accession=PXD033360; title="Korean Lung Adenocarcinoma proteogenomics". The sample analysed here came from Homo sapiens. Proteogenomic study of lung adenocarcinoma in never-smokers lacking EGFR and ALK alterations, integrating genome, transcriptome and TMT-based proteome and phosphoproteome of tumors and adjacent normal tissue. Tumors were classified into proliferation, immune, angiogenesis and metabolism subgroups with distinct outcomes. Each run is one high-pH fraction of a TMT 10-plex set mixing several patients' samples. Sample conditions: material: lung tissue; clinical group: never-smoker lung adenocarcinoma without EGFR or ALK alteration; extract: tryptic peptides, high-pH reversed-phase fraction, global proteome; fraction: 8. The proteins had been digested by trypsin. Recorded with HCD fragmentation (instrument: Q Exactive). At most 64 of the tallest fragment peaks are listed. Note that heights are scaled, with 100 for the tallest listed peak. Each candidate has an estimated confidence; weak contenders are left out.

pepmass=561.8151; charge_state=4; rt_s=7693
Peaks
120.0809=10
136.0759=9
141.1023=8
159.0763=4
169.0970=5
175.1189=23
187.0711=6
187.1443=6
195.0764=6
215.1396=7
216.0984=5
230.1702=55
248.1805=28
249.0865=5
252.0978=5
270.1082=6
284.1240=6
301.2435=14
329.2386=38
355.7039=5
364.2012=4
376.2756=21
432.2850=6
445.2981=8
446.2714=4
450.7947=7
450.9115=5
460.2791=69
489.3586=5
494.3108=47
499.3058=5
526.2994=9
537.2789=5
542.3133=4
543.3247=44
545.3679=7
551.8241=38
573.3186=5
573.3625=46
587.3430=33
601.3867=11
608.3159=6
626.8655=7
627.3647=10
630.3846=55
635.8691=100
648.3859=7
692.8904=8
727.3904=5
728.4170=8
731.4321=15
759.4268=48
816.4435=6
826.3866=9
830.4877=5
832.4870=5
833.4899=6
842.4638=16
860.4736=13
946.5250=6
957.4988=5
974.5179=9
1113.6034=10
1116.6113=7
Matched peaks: 175.12 y1 +R, 446.27 y4 +GTI, 543.32 y5 +P, 450.79 y6^2 +K(+229.16), 494.31 y7^2 +S, 551.82 y8^2 +D, 587.34 y9^2 +A, 635.87 y10^2 +P, 692.89 y11^2 +N, 329.24 b1 +(+229.16)-V, 460.28 b2 +M, 573.36 b3 +L, 630.38 b4 +G, 759.43 b5 +E, 860.47 b6 +T, 974.52 b7 +N, 526.30 y5-NH3, 626.87 y10-H2O^2, 842.46 b6-H2O, 957.50 b7-NH3, 301.24 a1, 432.29 a2, 545.37 a3, 731.43 a5, 946.53 a7, 141.10 PA-CO internal, 159.08 GT internal, 169.10 PA internal, 187.07 GE internal, 187.14 TI-CO internal, 215.14 TI internal, 216.10 TN internal, 284.12 PAD internal, 445.30 SK(+229.16) internal, 728.42 PADSK(+229.16) internal, 230.17 tag ion, 627.36 y10-H2O^2 iso1
Proposed peptide: (+229.16)-VMLGETNPADSK(+229.16)PGTIR
Est. probability: 0.99
Other candidates: n/a
Mods: a TMT 6/10/11-plex tag on the N-terminus and a TMT 6/10/11-plex tag on K12; Monoisotopic mass: 2243.2349 Da; Explained intensity: 80%; Cleavages seen: 14 of 16; Precursor neutral mass: 2243.231 Da; Order not shown by the fragments: G14-I16